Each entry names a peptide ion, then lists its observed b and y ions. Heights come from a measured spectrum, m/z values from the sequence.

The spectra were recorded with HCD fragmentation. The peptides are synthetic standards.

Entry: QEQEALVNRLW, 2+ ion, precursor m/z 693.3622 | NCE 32
205.097[26] "y1"
258.108[48] "b2"
318.181[5] "y2"
386.167[10] "b3"
474.282[11] "y3"
515.210[4] "b4"
534.775[2] "b9^2"
586.247[6] "b5"
588.325[68] "y4"
591.317[6] "b10^2"
687.394[94] "y5"
699.331[1] "b6"
800.478[84] "y6"
871.515[100] "y7"
1000.557[60] "y8"
1068.543[3] "b9"
1128.616[66] "y9"
1257.659[9] "y10"

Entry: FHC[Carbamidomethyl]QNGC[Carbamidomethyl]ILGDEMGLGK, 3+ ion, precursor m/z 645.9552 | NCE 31
147.113[4] "y1"
204.134[20] "y2"
285.135[11] "b2"
317.218[10] "y3"
344.137[3] "b5^2"
372.648[23] "b6^2"
374.240[25] "y4"
445.165[9] "b3"
452.663[6] "b7^2"
460.231[4] "y9^2"
505.280[16] "y5"
509.205[2] "b8^2"
565.747[1] "b9^2"
573.224[6] "b4"
634.323[15] "y6"
687.267[8] "b5"
744.288[17] "b6"
749.350[15] "y7"
806.371[100] "y8"
904.319[42] "b7"
919.455[52] "y9"
1017.403[20] "b8"
1032.539[10] "y10"
1130.487[1] "b9"

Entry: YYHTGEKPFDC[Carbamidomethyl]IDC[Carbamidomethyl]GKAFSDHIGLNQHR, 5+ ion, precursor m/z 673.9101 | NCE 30
175.119[18] "y1"
312.178[5] "y2"
327.134[6] "b2"
362.696[7] "y6^2"
419.238[21] "y7^2"
440.236[4] "y3"
464.193[26] "b3"
487.768[14] "y8^2"
554.279[19] "y4"
565.241[7] "b4"
580.618[19] "y15^3"
588.797[6] "y10^2"
618.960[3] "y16^3"
619.777[6] "b10^2"
662.331[14] "y11^2"
697.850[22] "y12^2"
709.999[7] "y18^3"
724.385[100] "y6"
748.341[15] "y19^3"
751.305[7] "b6"
790.408[8] "y14^2"
797.364[13] "y20^3"
798.005[17] "b20^3"
813.848[10] "b13^2"
829.715[16] "y21^3"
837.469[16] "y7"
843.691[7] "b21^3"
870.423[8] "y15^2"
879.400[6] "b7"
927.937[10] "y16^2"

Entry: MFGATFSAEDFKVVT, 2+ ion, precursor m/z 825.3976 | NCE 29
120.066[14] "y1"
219.134[24] "y2"
279.116[65] "b2"
336.138[100] "b3"
407.175[24] "b4"
446.297[16] "y4"
508.222[15] "b5"
593.366[11] "y5"
655.291[7] "b6"
686.343[4] "y13^2"
708.393[10] "y6"
716.334[12] "b13^2"
742.323[4] "b7"
837.435[10] "y7"
908.472[11] "y8"
995.504[25] "y9"
1142.573[20] "y10"
1204.498[8] "b11"
1243.620[20] "y11"
1314.658[6] "y12"
1332.593[6] "b12"
1371.679[19] "y13"
1431.661[16] "b13"
1530.730[3] "b14"

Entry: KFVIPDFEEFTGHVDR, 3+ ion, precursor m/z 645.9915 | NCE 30
175.119[10] "y1"
263.640[6] "y4^2"
276.171[6] "b2"
290.146[6] "y2"
292.151[4] "y5^2"
342.675[6] "y6^2"
375.239[8] "b3"
389.214[7] "y3"
416.209[7] "y7^2"
480.730[4] "y8^2"
488.323[23] "b4"
488.761[1] "b8^2"
526.273[7] "y4"
545.252[2] "y9^2"
553.282[1] "b9^2"
583.295[26] "y5"
618.786[9] "y10^2"
676.299[4] "y11^2"
684.342[29] "y6"
700.403[8] "b6"
724.826[100] "y12^2"
774.380[1] "b13^2"
781.368[17] "y13^2"
830.902[3] "y14^2"
831.411[25] "y7"
847.471[6] "b7"
881.428[1] "b15^2"
904.436[3] "y15^2"
960.453[17] "y8"
976.514[6] "b8"
1089.496[8] "y9"
1105.556[9] "b9"
1236.564[6] "y10"
1252.625[2] "b10"
1351.591[4] "y11"
1448.644[12] "y12"

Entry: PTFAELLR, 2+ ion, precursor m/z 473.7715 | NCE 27
175.119[6] "y1"
199.108[32] "b2"
288.203[3] "y2"
346.176[5] "b3"
374.721[2] "y6^2"
401.287[8] "y3"
417.213[3] "b4"
425.245[1] "y7^2"
530.330[17] "y4"
546.256[2] "b5"
601.367[37] "y5"
659.340[2] "b6"
748.435[100] "y6"
772.424[1] "b7"
849.483[62] "y7"

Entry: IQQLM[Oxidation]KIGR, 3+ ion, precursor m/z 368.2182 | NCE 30
175.119[28] "y1"
232.140[100] "y2"
237.163[7] "y4^2"
242.150[20] "b2"
310.681[21] "y5^2"
345.224[95] "y3"
367.223[18] "y6^2"
370.208[11] "b3"
431.252[7] "y7^2"
473.319[88] "y4"
483.293[7] "b4"
495.282[7] "y8^2"
620.355[38] "y5"
733.439[26] "y6"

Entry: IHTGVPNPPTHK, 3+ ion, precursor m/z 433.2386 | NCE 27
147.113[4] "y1"
251.150[26] "b2"
284.172[5] "y2"
290.166[33] "y5^2"
303.174[11] "b6^2"
347.188[1] "y6^2"
352.198[6] "b3"
360.195[2] "b7^2"
385.219[4] "y3"
395.714[23] "y7^2"
409.219[11] "b4"
445.248[1] "y8^2"
482.272[28] "y4"
508.288[96] "b5"
524.283[1] "y10^2"
579.325[100] "y5"
592.812[2] "y11^2"
605.341[2] "b6"
693.368[7] "y6"
719.383[14] "b7"
790.421[9] "y7"